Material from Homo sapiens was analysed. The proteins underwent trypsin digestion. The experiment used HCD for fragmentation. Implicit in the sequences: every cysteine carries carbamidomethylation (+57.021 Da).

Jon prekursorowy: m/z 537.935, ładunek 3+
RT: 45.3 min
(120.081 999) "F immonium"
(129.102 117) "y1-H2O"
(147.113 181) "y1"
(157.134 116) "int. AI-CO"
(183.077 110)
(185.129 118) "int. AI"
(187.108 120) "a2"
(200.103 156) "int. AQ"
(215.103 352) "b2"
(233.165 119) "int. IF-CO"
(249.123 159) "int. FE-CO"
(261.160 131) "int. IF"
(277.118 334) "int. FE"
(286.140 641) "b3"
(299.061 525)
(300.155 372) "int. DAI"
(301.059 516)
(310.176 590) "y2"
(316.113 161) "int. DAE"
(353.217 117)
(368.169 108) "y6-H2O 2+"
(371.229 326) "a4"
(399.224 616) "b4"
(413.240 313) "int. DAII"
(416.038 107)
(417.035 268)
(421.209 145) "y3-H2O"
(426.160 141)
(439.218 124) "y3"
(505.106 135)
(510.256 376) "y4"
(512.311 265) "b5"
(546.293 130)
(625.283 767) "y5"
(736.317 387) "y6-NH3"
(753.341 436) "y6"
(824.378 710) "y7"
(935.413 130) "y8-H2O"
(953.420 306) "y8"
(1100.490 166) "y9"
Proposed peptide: VDAIIFEAQDAEYK, confident, 99%
Modified residues: none
Calculated monoisotopic mass: 1610.7828 Da
Species: Homo sapiens
Precursor neutral mass: 1610.783 Da